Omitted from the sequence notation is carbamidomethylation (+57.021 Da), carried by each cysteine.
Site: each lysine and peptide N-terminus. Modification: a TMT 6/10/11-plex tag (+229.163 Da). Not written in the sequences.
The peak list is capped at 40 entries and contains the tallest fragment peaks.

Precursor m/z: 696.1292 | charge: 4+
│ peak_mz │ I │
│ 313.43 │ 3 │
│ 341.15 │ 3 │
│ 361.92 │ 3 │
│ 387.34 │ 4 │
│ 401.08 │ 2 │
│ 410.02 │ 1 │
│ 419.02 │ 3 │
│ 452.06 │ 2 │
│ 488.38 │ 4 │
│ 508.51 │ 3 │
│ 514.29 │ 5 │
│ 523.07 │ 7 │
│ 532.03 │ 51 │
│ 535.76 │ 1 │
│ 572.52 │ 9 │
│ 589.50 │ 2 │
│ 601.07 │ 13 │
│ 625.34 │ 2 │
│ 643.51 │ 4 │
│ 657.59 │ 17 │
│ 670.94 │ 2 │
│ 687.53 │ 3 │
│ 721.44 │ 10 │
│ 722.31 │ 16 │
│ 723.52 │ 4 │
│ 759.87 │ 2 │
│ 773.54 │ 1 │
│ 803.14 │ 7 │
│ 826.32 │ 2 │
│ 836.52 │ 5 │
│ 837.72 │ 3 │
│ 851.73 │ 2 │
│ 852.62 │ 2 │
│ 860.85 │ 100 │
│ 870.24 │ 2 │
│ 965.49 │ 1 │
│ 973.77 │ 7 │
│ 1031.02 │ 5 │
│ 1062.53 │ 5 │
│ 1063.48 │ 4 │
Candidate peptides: {"AKDELQGLQYDPENPHTVLR": "almost certain"}
Modifications: only the fixed ones
Theoretical neutral mass: 2780.4863 Da
Mass error: +0.5 ppm
Neutral mass: 2780.488 Da
Marked peaks: b11^2 at 860.85, y9^2 at 532.03, b8^2 at 657.59, y6 at 722.31, b7^2 at 601.07, b9^2 at 721.44, b6^2 at 572.52, b10^2 at 803.14, b13^2 at 973.77, y7 at 836.52, y4 at 488.38, y3 at 387.34, y6^2 at 361.92, b5^2 at 508.51, y5^2 at 313.43, y7+i at 837.72, y10^2 at 589.50, b4^2 at 452.06, b3 at 773.54

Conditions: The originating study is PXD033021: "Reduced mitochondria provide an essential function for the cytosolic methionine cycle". The sample is from Paratrimastix pyriformis. Digested with trypsin. Note that the data were acquired on Orbitrap Fusion with CID fragmentation. Fragment tolerance: 0.5 m/z.